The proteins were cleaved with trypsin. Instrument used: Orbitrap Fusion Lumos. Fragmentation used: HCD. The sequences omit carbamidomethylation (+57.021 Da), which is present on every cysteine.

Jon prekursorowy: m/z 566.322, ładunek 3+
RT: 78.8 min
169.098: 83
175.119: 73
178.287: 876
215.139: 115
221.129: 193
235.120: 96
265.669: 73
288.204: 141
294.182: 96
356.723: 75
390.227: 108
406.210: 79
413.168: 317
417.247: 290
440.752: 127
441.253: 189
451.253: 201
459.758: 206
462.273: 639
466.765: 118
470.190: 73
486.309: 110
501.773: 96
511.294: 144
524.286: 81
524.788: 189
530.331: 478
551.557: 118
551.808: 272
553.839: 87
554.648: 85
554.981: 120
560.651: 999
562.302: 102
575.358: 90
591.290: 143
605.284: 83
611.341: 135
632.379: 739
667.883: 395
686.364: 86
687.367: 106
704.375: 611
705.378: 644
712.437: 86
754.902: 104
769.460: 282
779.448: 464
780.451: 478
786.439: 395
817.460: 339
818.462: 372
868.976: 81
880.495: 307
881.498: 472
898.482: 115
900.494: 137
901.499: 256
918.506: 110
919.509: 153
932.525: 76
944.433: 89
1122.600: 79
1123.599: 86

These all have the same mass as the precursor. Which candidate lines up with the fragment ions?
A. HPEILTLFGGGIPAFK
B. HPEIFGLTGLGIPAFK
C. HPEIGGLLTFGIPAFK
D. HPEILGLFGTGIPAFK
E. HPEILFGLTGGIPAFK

Best fit: C

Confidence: 0.99
Interpreted peaks:
294.182 → y2
462.273 → y4
575.358 → y5
632.379 → y6
779.448 → y7
390.227 → y7^2
880.495 → y8
440.752 → y8^2
553.839 → y10^2
780.451 → y15^2
235.120 → b2
591.290 → b6
704.375 → b7
817.460 → b8
918.506 → b9
459.758 → b9^2
1122.600 → b11
686.364 → b7-18
900.494 → b9-18
524.286 → b10-18^2
169.098 → int. PA
215.139 → int. LT
1123.599 → b11 13C